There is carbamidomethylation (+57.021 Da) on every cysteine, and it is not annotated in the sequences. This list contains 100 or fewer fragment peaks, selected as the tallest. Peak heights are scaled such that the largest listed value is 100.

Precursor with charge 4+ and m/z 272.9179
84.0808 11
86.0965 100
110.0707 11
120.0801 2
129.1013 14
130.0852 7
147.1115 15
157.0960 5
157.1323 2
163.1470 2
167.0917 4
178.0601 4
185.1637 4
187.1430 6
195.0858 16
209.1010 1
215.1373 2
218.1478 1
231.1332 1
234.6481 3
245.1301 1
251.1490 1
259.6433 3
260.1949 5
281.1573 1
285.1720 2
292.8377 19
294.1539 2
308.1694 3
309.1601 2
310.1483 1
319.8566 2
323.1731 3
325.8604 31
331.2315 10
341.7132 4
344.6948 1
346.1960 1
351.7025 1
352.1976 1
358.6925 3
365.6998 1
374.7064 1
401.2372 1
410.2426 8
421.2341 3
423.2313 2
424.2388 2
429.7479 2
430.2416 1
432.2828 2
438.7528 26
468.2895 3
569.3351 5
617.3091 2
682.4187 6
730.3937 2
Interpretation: IVGHLTHALK, 99%
Mods: none
Formula: C50H85N15O12
Calculated monoisotopic mass: 1087.6502 Da
Share of listed intensity explained: 88%
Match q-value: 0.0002
Protein: Acetyl-CoA acetyltransferase, mitochondrial (ACAT1, P24752)
Organism: Homo sapiens
Observed mass: 1087.642 Da
Order not shown by the fragments: none
Fragment matches: 147.1115 = y1, 260.1949 = y2, 331.2315 = y3, 468.2895 = y4, 234.6481 = y4++, 569.3351 = y5, 285.1720 = y5++, 682.4187 = y6, 341.7132 = y6++, 410.2426 = y7++, 438.7528 = y8++, 292.8377 = y8+++, 325.8604 = y9+++, 129.1013 = y1-H2O, 130.0852 = y1-NH3, 401.2372 = y7-H2O++, 429.7479 = y8-H2O++, 430.2416 = y8-NH3++, 185.1637 = a2, 157.0960 = int. VG, 167.0917 = int. GH-CO, 187.1430 = int. LT-CO, 195.0858 = int. GH, 209.1010 = int. HA, 215.1373 = int. LT, 251.1490 = int. HL, 294.1539 = int. VGH, 308.1694 = int. GHL, 310.1483 = int. THA, 352.1976 = int. HLT, 423.2313 = int. LTHA, 84.0808 = immonium K-NH3, 86.0965 = immonium L/I, 110.0707 = immonium H

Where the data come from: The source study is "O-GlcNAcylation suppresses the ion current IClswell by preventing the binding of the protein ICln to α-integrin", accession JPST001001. The sample originates from Homo sapiens. The protease here was trypsin. Source instrument: Q Exactive.